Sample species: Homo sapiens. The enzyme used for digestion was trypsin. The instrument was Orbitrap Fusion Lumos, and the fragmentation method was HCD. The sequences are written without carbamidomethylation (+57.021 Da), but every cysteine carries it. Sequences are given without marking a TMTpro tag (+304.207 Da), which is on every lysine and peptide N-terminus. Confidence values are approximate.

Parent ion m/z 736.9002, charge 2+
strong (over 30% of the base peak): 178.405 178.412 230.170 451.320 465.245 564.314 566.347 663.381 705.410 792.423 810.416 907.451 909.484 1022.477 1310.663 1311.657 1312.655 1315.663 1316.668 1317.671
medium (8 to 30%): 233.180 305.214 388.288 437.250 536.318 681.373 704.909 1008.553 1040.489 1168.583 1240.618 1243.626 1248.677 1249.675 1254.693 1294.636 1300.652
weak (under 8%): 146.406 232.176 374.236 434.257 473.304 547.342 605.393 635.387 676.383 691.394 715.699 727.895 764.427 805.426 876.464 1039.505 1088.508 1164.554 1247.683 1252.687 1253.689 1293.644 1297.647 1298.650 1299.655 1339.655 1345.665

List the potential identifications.
CVVEDDK
Chance of being right: 0.99

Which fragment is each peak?
cleaved tag: 305.214
a1+: 437.250
y1+: 451.320
b1+: 465.245
a2+: 536.318
b2+: 564.314
y2+: 566.347
a3+: 635.387
b3+: 663.381
y3+: 681.373
parent-H2O++: 727.895
a4+: 764.427
b4+: 792.423
y4+: 810.416
b5+: 907.451
y5+: 909.484
y6+: 1008.553
b6+: 1022.477

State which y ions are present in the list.
y1, y2, y3, y4, y5 and y6.

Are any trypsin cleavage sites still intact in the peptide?
The peptide contains none.

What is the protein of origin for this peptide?
Elongation factor 1-delta (EEF1D, P29692), residues 247 to 253 (other genes whose proteins hold it: 1).

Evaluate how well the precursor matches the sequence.
The expected m/z is 736.8992, making the error +1.4 ppm.